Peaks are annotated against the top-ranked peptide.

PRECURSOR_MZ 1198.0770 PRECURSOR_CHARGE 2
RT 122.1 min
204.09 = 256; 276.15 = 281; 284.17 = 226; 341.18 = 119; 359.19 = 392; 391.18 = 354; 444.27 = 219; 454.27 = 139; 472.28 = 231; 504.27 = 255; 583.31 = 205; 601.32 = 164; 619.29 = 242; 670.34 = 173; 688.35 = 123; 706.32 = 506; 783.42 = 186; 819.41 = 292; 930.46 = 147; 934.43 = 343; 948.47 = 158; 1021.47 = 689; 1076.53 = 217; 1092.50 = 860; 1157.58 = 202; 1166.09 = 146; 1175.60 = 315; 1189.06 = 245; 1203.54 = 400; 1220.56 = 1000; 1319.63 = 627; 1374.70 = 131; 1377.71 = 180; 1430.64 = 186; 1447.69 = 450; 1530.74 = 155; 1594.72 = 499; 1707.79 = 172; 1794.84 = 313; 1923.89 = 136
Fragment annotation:
y(3): 391.18
y(4): 504.27
y(5): 619.29
y(6): 706.32
y(7): 819.41
y(8): 934.43
y(9): 1021.47
y(10): 1092.50
y(11): 1220.56
y(12): 1319.63
y(13): 1447.69
y(14): 1594.72
y(16): 1794.84
y(17): 1923.89
b(4): 359.19
b(5): 472.28
b(6): 601.32
b(7): 688.35
b(9): 948.47
b(10): 1076.53
b(11): 1175.60
b(13): 1374.70
y(11)-17: 1203.54
b(4)-18: 341.18
b(5)-18: 454.27
b(6)-18: 583.31
b(7)-18: 670.34
b(8)-18: 783.42
b(9)-18: 930.46
b(11)-18: 1157.58
p-64^2: 1166.09
p-18^2: 1189.06
Top candidate: STLGLESLM[Oxidation]QVQASDLSDLDEK
P(correct): 99%
PTMs: oxidation on M9; Calculated mass: 2394.1472 Da; Matched intensity: 86%; Bond coverage: 16 of 21; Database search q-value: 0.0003; Protein match: ADF-H domain-containing protein (HPBE_LOCUS12570, A0A3P8A8R3); Residues: 223-244; Neutral mass: 2394.139 Da

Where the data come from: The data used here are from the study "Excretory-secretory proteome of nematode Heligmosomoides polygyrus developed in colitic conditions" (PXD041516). Organism(s): Heligmosomoides polygyrus bakeri. Sample details: material: excretory-secretory products; time: L4 stage (6 days post infection). Protein cleavage by trypsin. MS used: LTQ Orbitrap Elite.